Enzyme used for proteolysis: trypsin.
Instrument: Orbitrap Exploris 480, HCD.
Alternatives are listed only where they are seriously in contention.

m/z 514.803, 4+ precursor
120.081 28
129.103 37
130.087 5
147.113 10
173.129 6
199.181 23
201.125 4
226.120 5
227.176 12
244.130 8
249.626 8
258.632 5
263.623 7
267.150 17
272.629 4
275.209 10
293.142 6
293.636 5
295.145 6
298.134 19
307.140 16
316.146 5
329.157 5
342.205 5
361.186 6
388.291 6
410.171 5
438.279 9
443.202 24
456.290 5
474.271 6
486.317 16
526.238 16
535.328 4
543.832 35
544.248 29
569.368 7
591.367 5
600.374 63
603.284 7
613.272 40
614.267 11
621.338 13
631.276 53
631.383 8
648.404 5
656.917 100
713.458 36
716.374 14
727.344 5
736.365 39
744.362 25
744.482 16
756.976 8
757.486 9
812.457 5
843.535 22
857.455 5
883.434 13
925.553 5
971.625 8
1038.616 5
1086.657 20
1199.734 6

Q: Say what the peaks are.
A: 129.103 (y1-H2O); 130.087 (y1-NH3); 147.113 (y1); 173.129 (internal SI-CO); 199.181 (internal IL-CO); 201.125 (internal SI); 227.176 (internal IL); 244.130 (internal DK); 263.623 (b5-H2O^2); 272.629 (b5^2); 275.209 (y2); 307.140 (b6-H2O^2); 316.146 (b6^2); 329.157 (b3); 342.205 (internal LID); 388.291 (y3); 438.279 (y11^3); 443.202 (b4); 486.317 (y8^2); 526.238 (b5-H2O); 543.832 (y9^2); 544.248 (b5); 591.367 (y10-H2O^2); 600.374 (y10^2); 603.284 (a6); 613.272 (b6-H2O); 631.276 (b6); 631.383 (y5); 648.404 (y11-NH3^2); 656.917 (y11^2); 713.458 (y12^2); 716.374 (a7); 727.344 (b7-NH3); 744.362 (b7); 756.976 (y13^2); 843.535 (y7); 857.455 (b8); 971.625 (y8); 1086.657 (y9); 1199.734 (y10)

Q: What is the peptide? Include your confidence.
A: RDGNTSILIDKVLNELKK
Posterior probability: 0.99
Looks chimeric with: FFDFIGER (2+, m/z 515.76): 295.145 (b2); 361.186 (y3); 410.171 (b3); 474.271 (y4); 621.338 (y5); 736.365 (y6); 883.434 (y7)